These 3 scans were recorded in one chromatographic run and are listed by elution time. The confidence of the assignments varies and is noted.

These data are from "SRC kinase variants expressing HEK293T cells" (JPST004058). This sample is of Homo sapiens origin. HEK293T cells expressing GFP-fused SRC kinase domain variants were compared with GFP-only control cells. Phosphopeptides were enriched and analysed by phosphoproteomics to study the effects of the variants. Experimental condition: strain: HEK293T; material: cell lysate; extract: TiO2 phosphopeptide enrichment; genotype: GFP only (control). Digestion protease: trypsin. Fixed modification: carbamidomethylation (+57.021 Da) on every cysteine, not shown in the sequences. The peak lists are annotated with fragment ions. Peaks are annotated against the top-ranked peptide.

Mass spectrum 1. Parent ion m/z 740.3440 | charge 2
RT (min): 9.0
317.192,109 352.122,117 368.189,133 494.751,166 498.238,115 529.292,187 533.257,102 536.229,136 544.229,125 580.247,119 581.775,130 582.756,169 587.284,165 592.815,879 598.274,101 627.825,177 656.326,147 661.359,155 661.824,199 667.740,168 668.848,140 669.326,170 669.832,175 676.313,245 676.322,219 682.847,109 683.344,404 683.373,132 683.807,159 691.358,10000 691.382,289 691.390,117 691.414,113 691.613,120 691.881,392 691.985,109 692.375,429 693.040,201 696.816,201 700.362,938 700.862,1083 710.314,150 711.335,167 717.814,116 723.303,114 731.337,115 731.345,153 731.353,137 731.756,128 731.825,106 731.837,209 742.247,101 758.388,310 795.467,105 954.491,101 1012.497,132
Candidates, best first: unknown

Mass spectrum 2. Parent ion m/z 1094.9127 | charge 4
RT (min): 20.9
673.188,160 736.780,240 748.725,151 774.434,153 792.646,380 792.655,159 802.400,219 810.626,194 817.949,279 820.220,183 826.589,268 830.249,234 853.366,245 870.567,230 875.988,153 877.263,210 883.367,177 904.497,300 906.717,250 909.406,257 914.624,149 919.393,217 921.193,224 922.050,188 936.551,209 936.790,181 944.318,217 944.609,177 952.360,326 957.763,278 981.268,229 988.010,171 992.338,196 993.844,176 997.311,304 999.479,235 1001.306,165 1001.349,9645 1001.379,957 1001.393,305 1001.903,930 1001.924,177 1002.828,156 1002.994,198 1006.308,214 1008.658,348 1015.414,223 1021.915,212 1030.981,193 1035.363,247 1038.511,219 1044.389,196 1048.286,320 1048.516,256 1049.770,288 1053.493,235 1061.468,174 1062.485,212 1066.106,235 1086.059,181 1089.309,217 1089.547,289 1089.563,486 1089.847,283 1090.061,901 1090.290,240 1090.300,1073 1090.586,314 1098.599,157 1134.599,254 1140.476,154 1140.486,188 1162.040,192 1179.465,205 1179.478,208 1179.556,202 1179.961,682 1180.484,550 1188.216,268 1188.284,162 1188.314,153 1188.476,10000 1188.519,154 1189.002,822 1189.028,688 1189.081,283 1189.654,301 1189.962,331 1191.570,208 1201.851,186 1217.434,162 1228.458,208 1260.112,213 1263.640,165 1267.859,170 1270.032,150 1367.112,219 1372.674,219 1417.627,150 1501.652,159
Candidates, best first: no peptide assigned

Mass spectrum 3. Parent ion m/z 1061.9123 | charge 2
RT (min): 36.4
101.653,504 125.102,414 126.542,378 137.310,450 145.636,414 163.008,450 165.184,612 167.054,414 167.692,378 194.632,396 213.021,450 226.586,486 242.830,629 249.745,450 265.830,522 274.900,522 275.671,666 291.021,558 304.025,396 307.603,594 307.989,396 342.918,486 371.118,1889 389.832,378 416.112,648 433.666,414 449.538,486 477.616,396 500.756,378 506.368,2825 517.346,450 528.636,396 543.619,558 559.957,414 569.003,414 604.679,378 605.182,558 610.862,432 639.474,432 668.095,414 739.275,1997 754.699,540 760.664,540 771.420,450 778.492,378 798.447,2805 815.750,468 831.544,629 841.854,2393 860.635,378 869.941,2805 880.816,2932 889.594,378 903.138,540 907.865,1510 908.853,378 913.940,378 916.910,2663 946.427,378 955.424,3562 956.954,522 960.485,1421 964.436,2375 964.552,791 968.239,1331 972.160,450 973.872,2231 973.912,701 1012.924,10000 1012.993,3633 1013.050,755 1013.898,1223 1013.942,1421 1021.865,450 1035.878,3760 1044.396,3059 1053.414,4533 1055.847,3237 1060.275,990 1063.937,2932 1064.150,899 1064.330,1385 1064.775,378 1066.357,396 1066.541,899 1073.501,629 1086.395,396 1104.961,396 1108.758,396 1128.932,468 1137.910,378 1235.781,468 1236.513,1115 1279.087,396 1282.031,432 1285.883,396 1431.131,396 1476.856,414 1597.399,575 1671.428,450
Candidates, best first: not identified